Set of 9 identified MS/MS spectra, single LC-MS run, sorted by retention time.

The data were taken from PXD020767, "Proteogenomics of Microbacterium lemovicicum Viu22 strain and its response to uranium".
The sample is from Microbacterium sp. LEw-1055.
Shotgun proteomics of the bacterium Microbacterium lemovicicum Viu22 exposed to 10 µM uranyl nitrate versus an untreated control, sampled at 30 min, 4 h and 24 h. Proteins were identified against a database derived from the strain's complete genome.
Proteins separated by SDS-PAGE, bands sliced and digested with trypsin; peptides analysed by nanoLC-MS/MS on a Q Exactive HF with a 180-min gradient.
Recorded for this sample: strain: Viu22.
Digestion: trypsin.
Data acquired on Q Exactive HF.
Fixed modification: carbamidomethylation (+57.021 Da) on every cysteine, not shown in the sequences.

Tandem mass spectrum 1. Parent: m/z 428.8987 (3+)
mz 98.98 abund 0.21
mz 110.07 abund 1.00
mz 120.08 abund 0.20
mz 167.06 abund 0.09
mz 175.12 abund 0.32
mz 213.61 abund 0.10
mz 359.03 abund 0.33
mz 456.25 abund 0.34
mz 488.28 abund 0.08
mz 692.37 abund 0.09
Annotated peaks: 175.12 is y1 +R | 488.28 is y4 +LAE | 692.37 is y6 +GF | 456.25 is b4 | 110.07 is imm(H) | 120.08 is imm(F)
Peptide call: REIGHGFLAER
Probability: 0.90
Other contenders: none found
Order taken from the database: R1-G4, G6-F7, L8-E10

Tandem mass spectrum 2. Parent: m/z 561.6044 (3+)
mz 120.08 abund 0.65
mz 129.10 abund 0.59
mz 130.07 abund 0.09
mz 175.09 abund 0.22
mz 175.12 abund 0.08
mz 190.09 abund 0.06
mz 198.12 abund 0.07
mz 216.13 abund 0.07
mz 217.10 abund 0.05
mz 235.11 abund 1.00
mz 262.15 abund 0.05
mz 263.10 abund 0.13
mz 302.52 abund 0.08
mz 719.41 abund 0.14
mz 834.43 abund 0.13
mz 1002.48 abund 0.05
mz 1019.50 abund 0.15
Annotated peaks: 175.12 is y1 +R | 262.15 is y2 +S | 719.41 is y7 | 834.43 is y8 +D | 1019.50 is y10 +GQ | 263.10 is b2 +DF | 1002.48 is y10-NH3 | 235.11 is a2 | 198.12 is internal SK-H2O | 216.13 is internal SK | 120.08 is imm(F)
Peptide call: DFADSKGQDGTSLVSR
Probability: 0.90
Other contenders: none found
Order taken from the database: D1-F2, A3-K6, G7-Q8, G10-V14

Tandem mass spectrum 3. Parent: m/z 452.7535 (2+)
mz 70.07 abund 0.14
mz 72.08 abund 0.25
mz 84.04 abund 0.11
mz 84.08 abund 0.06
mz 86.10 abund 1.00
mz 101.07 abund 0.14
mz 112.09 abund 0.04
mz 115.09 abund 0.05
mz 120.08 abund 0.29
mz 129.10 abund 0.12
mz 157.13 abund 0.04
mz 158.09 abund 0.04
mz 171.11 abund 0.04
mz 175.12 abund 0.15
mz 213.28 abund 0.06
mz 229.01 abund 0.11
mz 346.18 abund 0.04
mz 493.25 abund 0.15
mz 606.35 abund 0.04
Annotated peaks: 175.12 is y1 +R | 346.18 is y3 +GN | 493.25 is y4 +F | 171.11 is b2 +IG | 158.09 is y1-NH3 | 84.04 is imm(Q-NH3) | 86.10 is imm(L/I) | 101.07 is imm(Q) | 112.09 is imm(R-NH3) | 120.08 is imm(F)
Peptide call: IGQLFGNR
Probability: 0.99
Other contenders: none found
Order taken from the database: I1-G2, Q3-L4, G6-N7

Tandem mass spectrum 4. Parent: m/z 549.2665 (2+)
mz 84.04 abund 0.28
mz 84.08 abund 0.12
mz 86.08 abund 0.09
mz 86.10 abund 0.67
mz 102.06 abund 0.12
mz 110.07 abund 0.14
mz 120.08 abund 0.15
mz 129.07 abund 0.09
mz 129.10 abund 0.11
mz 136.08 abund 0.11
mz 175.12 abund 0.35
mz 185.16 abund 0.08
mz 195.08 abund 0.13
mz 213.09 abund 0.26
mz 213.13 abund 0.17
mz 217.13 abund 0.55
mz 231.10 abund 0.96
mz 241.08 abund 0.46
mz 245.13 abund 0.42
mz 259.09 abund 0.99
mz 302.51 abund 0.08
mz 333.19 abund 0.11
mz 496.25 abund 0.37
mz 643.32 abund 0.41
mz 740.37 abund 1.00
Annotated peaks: 175.12 is y1 +R | 333.19 is y3 +TG | 496.25 is y4 +Y | 643.32 is y5 +F | 740.37 is y6 +P | 259.09 is b2 +EE | 241.08 is b2-H2O | 102.06 is a1 | 231.10 is a2 | 217.13 is internal PF-CO | 245.13 is internal PF | 84.04 is imm(E-H2O) | 120.08 is imm(F) | 136.08 is imm(Y)
Peptide call: EEVPFYTGR
Probability: 0.99
Other contenders: none found
Order taken from the database: T7-G8

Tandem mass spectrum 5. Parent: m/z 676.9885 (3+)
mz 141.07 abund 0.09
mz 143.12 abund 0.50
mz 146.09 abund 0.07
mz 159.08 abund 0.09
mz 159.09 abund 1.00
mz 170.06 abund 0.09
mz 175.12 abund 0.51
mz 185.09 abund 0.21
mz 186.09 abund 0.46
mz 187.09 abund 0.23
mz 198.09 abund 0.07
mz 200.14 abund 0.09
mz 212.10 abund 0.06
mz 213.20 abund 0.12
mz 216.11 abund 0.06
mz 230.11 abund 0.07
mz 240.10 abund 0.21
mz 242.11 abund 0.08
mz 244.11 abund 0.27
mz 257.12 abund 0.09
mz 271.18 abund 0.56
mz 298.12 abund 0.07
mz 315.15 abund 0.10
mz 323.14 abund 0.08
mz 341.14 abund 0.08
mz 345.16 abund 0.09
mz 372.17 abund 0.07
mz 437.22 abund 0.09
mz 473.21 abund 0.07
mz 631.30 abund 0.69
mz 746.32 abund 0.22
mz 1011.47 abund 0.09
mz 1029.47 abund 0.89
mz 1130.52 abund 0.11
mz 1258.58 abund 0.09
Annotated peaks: 175.12 is y1 +R | 437.22 is y3 +FD | 631.30 is y5 +GH | 746.32 is y6 +D | 1029.47 is y9 +PSV | 1130.52 is y10 +T | 1258.58 is y11 +Q | 186.09 is b3 +AGG | 1011.47 is y9-H2O | 141.07 is internal TG-H2O | 159.08 is internal TG | 185.09 is internal PS | 212.10 is internal QT-H2O | 216.11 is internal GW-CO | 230.11 is internal QT | 244.11 is internal GW | 257.12 is internal QQ | 315.15 is internal WQ | 345.16 is internal TGW | 473.21 is internal TGWQ | 159.09 is imm(W)
Peptide call: AGGITGWQQTPSVDGHFDR
Probability: 0.90
Other contenders: none found
Order taken from the database: A1-G3, I4-Q8, P11-V13, G15-H16, F17-D18

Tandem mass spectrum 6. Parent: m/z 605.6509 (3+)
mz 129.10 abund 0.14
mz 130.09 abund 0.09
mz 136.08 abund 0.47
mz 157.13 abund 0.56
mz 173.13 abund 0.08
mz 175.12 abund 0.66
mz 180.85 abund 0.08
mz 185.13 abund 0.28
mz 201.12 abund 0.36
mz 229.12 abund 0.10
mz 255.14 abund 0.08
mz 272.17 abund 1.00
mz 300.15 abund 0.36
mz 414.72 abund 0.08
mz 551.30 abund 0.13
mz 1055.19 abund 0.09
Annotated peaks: 175.12 is y1 +R | 272.17 is y2 +P | 414.72 is y7++ | 185.13 is b2 +AL | 300.15 is b3 +D | 255.14 is y2-NH3 | 157.13 is a2 | 201.12 is internal LD-CO | 229.12 is internal LD
Peptide call: ALDILFQADVRGDEPR
Probability: 0.90
Other contenders: none found
Order taken from the database: A1-L2, I4-D9, V10-E14

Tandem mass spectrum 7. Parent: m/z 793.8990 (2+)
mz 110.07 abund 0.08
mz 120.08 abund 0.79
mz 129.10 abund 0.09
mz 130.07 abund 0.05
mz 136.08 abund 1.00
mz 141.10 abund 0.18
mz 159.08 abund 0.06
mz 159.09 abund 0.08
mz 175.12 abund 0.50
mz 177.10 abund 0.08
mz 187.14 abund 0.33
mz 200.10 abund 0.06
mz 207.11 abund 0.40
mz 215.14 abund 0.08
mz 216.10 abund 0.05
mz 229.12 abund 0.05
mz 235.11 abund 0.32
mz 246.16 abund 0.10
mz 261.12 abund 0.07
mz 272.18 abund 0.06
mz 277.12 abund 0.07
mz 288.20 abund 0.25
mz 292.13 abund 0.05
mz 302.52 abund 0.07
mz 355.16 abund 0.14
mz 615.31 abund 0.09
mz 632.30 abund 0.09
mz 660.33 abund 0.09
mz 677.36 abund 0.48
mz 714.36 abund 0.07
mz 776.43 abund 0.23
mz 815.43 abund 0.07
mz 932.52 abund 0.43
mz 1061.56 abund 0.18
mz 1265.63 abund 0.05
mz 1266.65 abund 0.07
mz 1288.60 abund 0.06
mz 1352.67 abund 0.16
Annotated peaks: 175.12 is y1 +R | 677.36 is y5 | 776.43 is y6 +V | 932.52 is y8 +GV | 1061.56 is y9 +E | 1352.67 is y12 +SGF | 235.11 is b2 +YA | 660.33 is y5-NH3 | 207.11 is a2 | 159.08 is internal AS | 216.10 is internal ASG | 261.12 is internal PY | 277.12 is internal FE | 292.13 is internal SGF | 120.08 is imm(F) | 136.08 is imm(Y)
Peptide call: YASGFEGVVPYIER
Probability: 0.90
Other contenders: none found
Order taken from the database: Y1-A2, S3-F5, G7-V8, P10-E13

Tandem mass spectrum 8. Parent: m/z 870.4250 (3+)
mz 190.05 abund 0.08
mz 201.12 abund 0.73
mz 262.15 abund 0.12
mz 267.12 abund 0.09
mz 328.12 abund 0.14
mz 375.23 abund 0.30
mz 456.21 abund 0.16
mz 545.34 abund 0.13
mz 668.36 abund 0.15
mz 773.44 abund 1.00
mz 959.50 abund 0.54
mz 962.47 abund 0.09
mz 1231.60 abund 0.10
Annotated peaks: 262.15 is y2 +SR | 375.23 is y3 +L | 545.34 is y5 +AV | 773.44 is y7 +PM | 959.50 is y9 +GE | 1231.60 is y12 +GSQ | 201.12 is a2 | 328.12 is internal PDD | 456.21 is internal PDDK | 668.36 is internal PDDKIV
Peptide call: DLPDDKIVYMSTGSQGEPMAVLSR
Probability: 0.90
Other contenders: none found
Order taken from the database: D1-T12, G13-Q15, G16-E17, P18-M19, A20-V21, S23-R24

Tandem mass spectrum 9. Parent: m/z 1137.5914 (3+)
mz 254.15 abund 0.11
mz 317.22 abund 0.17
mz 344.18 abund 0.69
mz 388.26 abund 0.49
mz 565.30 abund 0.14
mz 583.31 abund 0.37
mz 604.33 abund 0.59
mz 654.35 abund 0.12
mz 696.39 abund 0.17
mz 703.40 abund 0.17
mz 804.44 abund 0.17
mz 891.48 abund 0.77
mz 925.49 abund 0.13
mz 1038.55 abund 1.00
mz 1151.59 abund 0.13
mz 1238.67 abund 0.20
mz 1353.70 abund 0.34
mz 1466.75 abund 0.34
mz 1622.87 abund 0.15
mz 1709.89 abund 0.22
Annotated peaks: 317.22 is y3 +VAK | 388.26 is y4 +A | 604.33 is y6 +SE | 703.40 is y7 +V | 804.44 is y8 +T | 891.48 is y9 +S | 1038.55 is y10 +F | 1238.67 is y12 +SL | 1353.70 is y13 +D | 1622.87 is y16 +GVL | 1709.89 is y17 +S | 344.18 is b3 +TEL | 583.31 is b6-H2O | 696.39 is b7-H2O
Peptide call: TELVASIASATGQSQSAVSGVLDSLFSTVSEAVAK
Probability: 0.90
Other contenders: none found
Order taken from the database: T1-L3, V4-V18, G20-L22, S24-L25, S30-E31, V33-K35